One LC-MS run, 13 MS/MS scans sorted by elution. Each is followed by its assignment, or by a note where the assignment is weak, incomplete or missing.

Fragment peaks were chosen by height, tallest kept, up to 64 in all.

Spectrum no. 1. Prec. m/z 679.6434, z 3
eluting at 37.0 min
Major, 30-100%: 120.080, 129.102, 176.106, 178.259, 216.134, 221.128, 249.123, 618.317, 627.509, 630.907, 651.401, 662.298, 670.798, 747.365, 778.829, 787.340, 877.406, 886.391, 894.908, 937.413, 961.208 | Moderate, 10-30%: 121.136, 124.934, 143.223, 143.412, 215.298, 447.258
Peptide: FTSKPQDENNEEGNN(+0.98)GKK - 80%
Fragment assignments: 447.258 y4, 618.317 y6 +GN, 747.365 y7 +E, 787.340 y14^2, 894.908 y16^2 +SK, 249.123 b2 +FT, 129.102 y1-18, 778.829 y14-17^2, 886.391 y16-17^2, 221.128 a2, 216.134 internal SK, 120.080 immonium F

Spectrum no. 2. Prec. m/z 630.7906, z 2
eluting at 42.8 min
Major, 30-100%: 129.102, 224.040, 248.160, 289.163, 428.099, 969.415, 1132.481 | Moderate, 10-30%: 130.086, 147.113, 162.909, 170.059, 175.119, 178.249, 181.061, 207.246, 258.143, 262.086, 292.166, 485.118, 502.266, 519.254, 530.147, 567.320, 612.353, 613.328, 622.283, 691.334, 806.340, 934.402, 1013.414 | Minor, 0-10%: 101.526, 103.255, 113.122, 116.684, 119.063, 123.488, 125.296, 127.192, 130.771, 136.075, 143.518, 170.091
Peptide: KYYN(+0.98)EAENTK - 80%; else KYYNEAEN(+0.98)TK - 15%
Fragment assignments for the leading candidate: 147.113 y1 +K, 248.160 y2 +T, 691.334 y6, 806.340 y7 +N(+0.98), 969.415 y8 +Y, 1132.481 y9 +Y, 292.166 b2 +KY, 1013.414 b8, 129.102 y1-18, 130.086 y1-17, 622.283 parent-17^2, 136.075 immonium Y

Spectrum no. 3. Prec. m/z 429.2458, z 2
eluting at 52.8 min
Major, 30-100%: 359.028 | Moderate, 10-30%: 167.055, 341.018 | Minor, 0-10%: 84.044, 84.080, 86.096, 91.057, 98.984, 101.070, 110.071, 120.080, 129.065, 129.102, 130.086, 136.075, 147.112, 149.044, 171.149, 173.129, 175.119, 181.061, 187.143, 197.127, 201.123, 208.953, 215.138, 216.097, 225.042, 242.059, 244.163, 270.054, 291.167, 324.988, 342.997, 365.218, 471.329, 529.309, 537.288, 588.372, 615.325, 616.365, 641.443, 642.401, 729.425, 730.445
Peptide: GASIERPK - 75%
Fragment assignments: 147.112 y1 +K, 244.163 y2 +P, 529.309 y4 +ER, 729.425 y6 +SI, 365.218 y6^2, 129.065 b2 +GA, 216.097 b3 +S, 129.102 y1-18, 130.086 y1-17, 101.070 a2, 84.044 immonium E-18, 84.080 immonium K-17, 86.096 immonium L/I

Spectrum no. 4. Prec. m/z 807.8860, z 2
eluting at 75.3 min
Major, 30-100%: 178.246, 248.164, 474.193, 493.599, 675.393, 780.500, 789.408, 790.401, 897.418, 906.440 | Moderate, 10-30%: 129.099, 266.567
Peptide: C[+71.0371]IPHEGFGEPDLTK picked at isotope +1 - 30%
Fragment assignments: 248.164 y2 +TK, 906.440 y8

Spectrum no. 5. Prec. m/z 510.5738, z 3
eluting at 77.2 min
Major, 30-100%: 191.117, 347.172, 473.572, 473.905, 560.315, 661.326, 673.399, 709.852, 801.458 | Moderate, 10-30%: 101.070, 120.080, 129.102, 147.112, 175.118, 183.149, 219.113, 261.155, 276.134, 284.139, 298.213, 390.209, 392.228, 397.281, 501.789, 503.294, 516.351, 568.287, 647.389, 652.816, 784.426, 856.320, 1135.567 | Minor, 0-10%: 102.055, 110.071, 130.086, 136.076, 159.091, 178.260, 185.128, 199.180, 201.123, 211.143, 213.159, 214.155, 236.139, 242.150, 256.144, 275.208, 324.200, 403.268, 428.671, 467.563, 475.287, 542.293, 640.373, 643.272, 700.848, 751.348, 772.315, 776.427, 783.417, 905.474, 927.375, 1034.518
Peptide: LPFESEEAQTLNK and an aluminium ion in place of three protons (+23.958 Da), position not fixed by the fragments - 40%
Fragment assignments: 147.112 y1 +K, 261.155 y2 +N, 475.287 y4 +TL, 211.143 b2 +LP, 856.320 b7, 129.102 y1-18, 130.086 y1-17, 183.149 a2, 101.070 immonium Q, 102.055 immonium E, 120.080 immonium F

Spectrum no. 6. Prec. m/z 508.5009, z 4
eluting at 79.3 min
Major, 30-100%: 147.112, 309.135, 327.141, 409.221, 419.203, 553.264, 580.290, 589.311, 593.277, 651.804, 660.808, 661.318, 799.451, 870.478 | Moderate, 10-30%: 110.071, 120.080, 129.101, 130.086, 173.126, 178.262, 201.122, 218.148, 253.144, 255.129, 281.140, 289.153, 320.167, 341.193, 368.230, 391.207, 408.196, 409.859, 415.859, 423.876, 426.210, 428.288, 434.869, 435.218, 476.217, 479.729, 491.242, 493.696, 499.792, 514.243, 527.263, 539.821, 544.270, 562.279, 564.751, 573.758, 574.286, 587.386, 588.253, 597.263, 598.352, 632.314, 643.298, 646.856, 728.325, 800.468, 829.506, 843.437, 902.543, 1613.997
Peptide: (+42.01)-FHVTALGGTFDHIHDGHK - 85%
Molecular formula: C92H131N27O26 | Precursor mass error: -0.7 ppm
Fragment assignments: 147.112 y1 +K, 341.193 y3 +GH, 593.277 y5 +HD, 843.437 y7 +HI, 479.729 y8^2 +D, 553.264 y9^2 +F, 660.808 y12^2 +GGT, 327.141 b2 +(+42.01)-FH, 426.210 b3 +V, 527.263 b4 +T, 129.101 y1-18, 130.086 y1-17, 651.804 y12-18^2, 309.135 b2-18, 408.196 b3-18, 255.129 b4-18^2, 580.290 b5-18, 409.221 internal HVTA, 110.071 immonium H, 120.080 immonium F

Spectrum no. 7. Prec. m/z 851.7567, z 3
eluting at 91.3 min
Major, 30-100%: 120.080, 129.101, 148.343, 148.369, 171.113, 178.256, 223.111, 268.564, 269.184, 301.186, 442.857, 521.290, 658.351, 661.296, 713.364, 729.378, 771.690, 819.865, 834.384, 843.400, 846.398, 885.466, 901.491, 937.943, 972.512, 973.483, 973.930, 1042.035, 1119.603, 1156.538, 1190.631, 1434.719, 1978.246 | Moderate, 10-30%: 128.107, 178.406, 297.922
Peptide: LKDNHATYQLDLFSGVAHGFAAR, carrying a sodium ion in place of a proton (+21.982 Da) at an undetermined site - 40%
Fragment assignments: 521.290 y5, 658.351 y6 +H, 729.378 y7 +A, 885.466 y9 +GV, 972.512 y10 +S, 973.483 y18^2, 1042.035 y19^2 +H, 1156.538 y21^2 +DN, 1434.719 b12, 120.080 immonium F

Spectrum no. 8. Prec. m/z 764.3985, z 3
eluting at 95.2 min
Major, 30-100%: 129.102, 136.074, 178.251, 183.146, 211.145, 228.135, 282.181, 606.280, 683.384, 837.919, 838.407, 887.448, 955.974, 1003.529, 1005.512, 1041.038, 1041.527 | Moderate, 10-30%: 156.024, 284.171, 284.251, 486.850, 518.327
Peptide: PLAVHVVNVLGGREEDGWSEK - 90%
Molecular formula: C101H159N29O32 | Precursor mass error: +1.3 ppm | Specificity: one end was not made by the enzyme
Fragment assignments: 606.280 y5, 837.919 y15^2, 887.448 y16^2 +V, 955.974 y17^2 +H, 1005.512 y18^2 +V, 1041.038 y19^2 +A, 211.145 b2 +PL, 282.181 b3 +A, 129.102 y1-18, 183.146 a2, 228.135 internal LGG

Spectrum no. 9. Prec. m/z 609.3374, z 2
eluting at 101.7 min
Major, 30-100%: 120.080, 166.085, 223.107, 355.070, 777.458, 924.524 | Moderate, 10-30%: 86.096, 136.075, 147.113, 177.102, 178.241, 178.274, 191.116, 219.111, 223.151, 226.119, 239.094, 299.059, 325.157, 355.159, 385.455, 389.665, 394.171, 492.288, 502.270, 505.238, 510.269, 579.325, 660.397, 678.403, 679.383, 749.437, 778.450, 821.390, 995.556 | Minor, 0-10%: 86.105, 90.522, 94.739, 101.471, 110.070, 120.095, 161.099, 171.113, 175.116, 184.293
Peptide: IGAIHSVVFAGF - 99%
Molecular formula: C59H88N14O14 | Precursor mass error: -0.2 ppm | Specificity: one end was not made by the enzyme
Fragment assignments: 166.085 y1 +F, 223.107 y2 +G, 171.113 b2 +IG, 492.288 b5 +AIH, 579.325 b6 +S, 678.403 b7 +V, 777.458 b8 +V, 924.524 b9 +F, 995.556 b10 +A, 191.116 internal FA-28, 219.111 internal FA, 86.096 immonium L/I, 110.070 immonium H, 120.080 immonium F

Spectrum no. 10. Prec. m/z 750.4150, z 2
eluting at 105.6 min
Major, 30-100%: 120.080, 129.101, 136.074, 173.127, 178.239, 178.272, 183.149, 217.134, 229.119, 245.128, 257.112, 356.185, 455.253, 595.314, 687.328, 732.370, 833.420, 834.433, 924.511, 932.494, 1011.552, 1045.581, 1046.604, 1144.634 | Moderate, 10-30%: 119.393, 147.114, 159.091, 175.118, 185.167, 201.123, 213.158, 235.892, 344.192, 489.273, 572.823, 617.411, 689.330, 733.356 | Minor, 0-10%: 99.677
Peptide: (+42.01)-DVVVLVTHGIYSR - 70%
Fragment assignments: 175.118 y1 +R, 595.314 y5, 732.370 y6 +H, 833.420 y7 +T, 932.494 y8 +V, 1045.581 y9 +L, 1144.634 y10 +V, 572.823 y10^2, 257.112 b2 +(+42.01)-DV, 356.185 b3 +V, 455.253 b4 +V, 245.128 y2-17, 229.119 a2, 173.127 internal VT-28, 201.123 internal VT, 213.158 internal VL, 136.074 immonium Y

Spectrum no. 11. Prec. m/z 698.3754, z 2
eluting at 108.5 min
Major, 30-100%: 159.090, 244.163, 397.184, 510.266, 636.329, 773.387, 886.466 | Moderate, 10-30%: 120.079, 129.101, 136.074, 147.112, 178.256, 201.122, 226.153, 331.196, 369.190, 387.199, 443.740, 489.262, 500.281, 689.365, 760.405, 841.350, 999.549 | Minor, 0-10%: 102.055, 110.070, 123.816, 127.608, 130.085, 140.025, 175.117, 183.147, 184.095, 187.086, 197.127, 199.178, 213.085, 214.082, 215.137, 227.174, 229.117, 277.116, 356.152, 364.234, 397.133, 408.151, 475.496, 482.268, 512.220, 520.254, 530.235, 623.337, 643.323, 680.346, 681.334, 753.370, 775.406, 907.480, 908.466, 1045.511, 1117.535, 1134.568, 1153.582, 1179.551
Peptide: LN(-17.03)WILHFGTSPK - 70%
Fragment assignments: 147.112 y1 +K, 244.163 y2 +P, 331.196 y3 +S, 489.262 y5 +GT, 636.329 y6 +F, 773.387 y7 +H, 387.199 y7^2, 886.466 y8 +L, 443.740 y8^2, 999.549 y9 +I, 500.281 y9^2, 397.184 b3 +LN(-17.03)W, 510.266 b4 +I, 760.405 b6 +LH, 907.480 b7 +F, 129.101 y1-18, 130.085 y1-17, 226.153 y2-18, 1134.568 b10-18, 369.190 a3, 482.268 a4, 689.365 parent-18^2, 199.178 internal IL-28, 227.174 internal IL, 364.234 internal ILH, 110.070 immonium H, 120.079 immonium F, 159.090 immonium W

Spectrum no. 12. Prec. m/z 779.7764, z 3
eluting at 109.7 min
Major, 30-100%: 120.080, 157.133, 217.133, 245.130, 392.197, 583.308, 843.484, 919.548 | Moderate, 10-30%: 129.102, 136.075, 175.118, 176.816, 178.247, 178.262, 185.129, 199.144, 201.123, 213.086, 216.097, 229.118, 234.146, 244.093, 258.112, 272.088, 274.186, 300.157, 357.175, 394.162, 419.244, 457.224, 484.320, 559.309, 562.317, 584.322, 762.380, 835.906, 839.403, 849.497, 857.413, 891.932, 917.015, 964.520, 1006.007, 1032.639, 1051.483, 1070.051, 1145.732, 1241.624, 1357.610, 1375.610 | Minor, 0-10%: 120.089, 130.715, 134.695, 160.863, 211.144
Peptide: PFFLFPSDLQILGHLQPVLR - 90%
Molecular formula: C114H173N27O26 | Precursor mass error: +1.2 ppm
Fragment assignments: 175.118 y1 +R, 484.320 y4 +PVL, 919.548 y8, 1032.639 y9 +L, 1145.732 y10 +I, 843.484 y15^2, 917.015 y16^2 +F, 245.130 b2 +PF, 392.197 b3 +F, 217.133 a2, 357.175 internal DLQ, 120.080 immonium F

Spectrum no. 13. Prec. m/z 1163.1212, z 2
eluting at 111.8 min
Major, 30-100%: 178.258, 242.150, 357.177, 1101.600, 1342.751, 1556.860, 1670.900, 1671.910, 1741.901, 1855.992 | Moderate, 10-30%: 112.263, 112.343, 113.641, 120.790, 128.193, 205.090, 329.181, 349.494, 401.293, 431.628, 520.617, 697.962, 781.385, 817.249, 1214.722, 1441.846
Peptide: IQDINANN(+0.98)VGALEELTLDILR - 95%
Molecular formula: C100H169N27O36 | Precursor mass error: +2.4 ppm
Fragment assignments: 401.293 y3 +ILR, 1101.600 y9, 1214.722 y10 +L, 1342.751 y12 +GA, 1441.846 y13 +V, 1556.860 y14 +N(+0.98), 1670.900 y15 +N, 1741.901 y16 +A, 1855.992 y17 +N, 242.150 b2 +IQ, 357.177 b3 +D, 329.181 a3, 1671.910 y15 isotope

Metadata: The sample: organism: Saccharomyces cerevisiae. The digesting enzyme was trypsin. Which fragmentation method? HCD.